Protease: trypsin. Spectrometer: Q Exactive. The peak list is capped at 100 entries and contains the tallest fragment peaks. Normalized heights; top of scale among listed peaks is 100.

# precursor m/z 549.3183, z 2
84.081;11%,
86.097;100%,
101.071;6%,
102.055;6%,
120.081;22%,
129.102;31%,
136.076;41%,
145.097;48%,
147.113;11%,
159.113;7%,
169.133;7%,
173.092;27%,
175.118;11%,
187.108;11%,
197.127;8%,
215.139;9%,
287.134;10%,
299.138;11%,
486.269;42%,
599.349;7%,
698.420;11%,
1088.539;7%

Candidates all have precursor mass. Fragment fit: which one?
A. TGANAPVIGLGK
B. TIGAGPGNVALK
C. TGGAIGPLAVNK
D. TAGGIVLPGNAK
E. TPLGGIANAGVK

Choose D, TAGGIVLPGNAK. Matched fragment ions of the b and y series: 1 for A, 3 for B, 3 for C, 6 for D and 1 for E.

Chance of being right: 99%
Explained peaks:
| m/z | ion |
|---|---|
| 147.113 | y1 |
| 486.269 | y5 |
| 599.349 | y6 |
| 698.420 | y7 |
| 173.092 | b2 |
| 287.134 | b4 |
| 129.102 | y1-H2O |
| 145.097 | a2 |
| 84.081 | imm. K-NH3 |
| 86.097 | imm. L/I |